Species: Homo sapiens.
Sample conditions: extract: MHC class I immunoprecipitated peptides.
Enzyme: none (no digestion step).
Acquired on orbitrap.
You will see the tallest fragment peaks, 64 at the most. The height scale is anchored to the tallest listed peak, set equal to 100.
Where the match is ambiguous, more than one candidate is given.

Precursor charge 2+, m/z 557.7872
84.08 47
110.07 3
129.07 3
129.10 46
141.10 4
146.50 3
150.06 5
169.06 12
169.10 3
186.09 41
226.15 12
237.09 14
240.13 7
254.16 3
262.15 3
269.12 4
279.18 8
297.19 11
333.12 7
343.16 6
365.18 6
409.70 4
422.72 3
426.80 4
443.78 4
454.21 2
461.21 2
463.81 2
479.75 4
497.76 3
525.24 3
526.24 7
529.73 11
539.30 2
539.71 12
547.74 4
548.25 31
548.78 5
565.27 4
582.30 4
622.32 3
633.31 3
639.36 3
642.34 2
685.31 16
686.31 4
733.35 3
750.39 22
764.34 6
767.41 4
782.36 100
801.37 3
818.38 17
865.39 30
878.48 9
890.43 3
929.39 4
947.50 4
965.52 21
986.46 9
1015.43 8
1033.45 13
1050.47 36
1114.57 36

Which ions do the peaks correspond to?
150.06: y1 +M
237.09: y2 +S
365.18: y3 +K
818.38: y7
409.70: y7++
986.46: y9 +PA
226.15: b2 +KP
297.19: b3 +A
750.39: b7
878.48: b8 +K
965.52: b9 +S
279.18: b3-H2O
733.35: b7-NH3
947.50: b9-H2O
548.78: precursor-H2O++
1114.57: precursor
454.21: int(PNNQ)
582.30: int(PNNQK)
84.08: imm K-NH3

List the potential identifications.
KPAPNNQKSM
Confidence in the match: 99%